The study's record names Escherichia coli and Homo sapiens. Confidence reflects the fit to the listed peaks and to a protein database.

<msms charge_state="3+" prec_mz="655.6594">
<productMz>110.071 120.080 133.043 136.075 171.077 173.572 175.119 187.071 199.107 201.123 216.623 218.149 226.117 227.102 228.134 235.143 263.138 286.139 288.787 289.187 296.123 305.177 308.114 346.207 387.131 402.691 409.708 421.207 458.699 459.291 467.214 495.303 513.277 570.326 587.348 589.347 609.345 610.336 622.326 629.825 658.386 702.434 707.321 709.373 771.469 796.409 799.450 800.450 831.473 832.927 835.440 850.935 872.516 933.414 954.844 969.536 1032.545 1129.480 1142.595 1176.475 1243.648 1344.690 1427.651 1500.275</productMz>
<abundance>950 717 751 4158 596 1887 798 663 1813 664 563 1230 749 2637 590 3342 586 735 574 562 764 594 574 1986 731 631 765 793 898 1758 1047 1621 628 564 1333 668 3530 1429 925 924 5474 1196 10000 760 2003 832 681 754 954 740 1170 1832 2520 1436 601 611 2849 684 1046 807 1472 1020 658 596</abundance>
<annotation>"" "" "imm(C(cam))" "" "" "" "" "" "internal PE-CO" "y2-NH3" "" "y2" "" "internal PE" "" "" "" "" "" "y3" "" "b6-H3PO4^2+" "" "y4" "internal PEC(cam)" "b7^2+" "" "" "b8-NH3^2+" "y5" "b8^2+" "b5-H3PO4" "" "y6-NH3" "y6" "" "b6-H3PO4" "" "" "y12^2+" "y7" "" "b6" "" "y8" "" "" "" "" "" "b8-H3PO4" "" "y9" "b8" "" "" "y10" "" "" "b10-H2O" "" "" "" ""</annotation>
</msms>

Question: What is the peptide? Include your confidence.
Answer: LRGS(ph)VNPEC(cam)TLAQLGAAK (high)

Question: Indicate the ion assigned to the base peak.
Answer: The peak at m/z 707.321 is the ion b6, which here means the first 6 residues (LRGSVN), charge 1+.

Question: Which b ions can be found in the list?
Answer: b6, b7 and b8.

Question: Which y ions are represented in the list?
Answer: y2, y3, y4, y5, y6, y7, y8, y9, y10 and y12.

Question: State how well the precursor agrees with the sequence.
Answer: Error in ppm: +0.7 (calculated m/z 655.6590).